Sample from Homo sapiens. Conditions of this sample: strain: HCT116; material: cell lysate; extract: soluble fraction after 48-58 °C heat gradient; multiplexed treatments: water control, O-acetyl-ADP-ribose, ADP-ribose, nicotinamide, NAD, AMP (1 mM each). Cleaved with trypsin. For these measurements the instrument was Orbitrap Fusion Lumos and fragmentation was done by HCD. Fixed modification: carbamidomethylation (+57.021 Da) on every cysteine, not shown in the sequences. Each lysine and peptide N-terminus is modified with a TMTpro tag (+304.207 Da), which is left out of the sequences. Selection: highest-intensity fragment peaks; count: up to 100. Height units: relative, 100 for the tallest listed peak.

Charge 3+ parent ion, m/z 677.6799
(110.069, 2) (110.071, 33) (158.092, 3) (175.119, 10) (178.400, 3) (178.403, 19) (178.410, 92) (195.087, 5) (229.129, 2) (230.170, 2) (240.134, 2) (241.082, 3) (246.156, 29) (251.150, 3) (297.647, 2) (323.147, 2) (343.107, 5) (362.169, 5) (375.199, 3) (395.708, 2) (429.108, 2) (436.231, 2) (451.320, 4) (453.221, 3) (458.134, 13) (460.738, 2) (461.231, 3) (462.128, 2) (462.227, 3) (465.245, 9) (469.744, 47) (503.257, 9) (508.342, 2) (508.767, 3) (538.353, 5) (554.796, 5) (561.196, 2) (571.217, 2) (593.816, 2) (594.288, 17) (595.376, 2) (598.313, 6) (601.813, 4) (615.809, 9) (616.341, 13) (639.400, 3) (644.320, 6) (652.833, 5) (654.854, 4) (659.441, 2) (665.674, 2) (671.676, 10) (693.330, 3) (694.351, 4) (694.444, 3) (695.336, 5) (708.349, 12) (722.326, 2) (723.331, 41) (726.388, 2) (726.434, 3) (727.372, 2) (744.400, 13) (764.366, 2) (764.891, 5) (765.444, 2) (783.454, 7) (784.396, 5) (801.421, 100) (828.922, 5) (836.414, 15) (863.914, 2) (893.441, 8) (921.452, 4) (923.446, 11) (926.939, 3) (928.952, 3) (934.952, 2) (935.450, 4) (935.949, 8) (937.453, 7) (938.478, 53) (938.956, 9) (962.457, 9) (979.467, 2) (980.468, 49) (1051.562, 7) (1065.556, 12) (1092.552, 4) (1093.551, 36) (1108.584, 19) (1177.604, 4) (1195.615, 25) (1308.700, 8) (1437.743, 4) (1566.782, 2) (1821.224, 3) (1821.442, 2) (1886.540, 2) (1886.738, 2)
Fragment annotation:
- 801.42: y7
- 938.48: y8
- 980.47: b6
- 469.74: y8 2+
- 723.33: b3
- 1093.55: b7
- 110.07: imm H
- 246.16: y2
- 1195.62: y11
- 1108.58: y10
- 594.29: b2
- 836.41: b4
- 744.40: y6
- 616.34: y5
- 708.35: b10 2+
- 1065.56: a7
- 923.45: b5
- 175.12: y1
- 671.68: p-H2O 3+
- 962.46: b6-H2O
- 465.25: b1
- 503.26: y4
- 615.81: b8 2+
- 1308.70: y12
- 893.44: b13 2+
- 1051.56: y9
- 644.32: b9 2+
- 598.31: y11 2+
- 764.89: b11 2+
- 828.92: b12 2+
- 554.80: y10 2+
- 195.09: HG internal
- 784.40: y7-NH3
- 695.34: a3
- 1177.60: y11-H2O
- 1437.74: y13
- 921.45: y8-NH3
- 654.85: y12 2+
- 461.23: y8-NH3 2+
- 375.20: y3
- 158.09: y1-NH3
- 251.15: LH internal
- 928.95: b14 2+
- 460.74: y8-H2O 2+
- 229.13: y2-NH3
- 726.39: y6-H2O
- 1566.78: y14
- 436.23: LHGQ internal
- 727.37: y6-NH3
- 323.15: HGQ internal
Peptide: CEELSGLHGQLQEAR
Posterior probability: 99%
PTMs: only the fixed ones
Calculated mass: 2030.0176 Da
Precursor error: +0.1 ppm
Cleavages seen: 14 of 14
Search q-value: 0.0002
Neutral mass: 2030.018 Da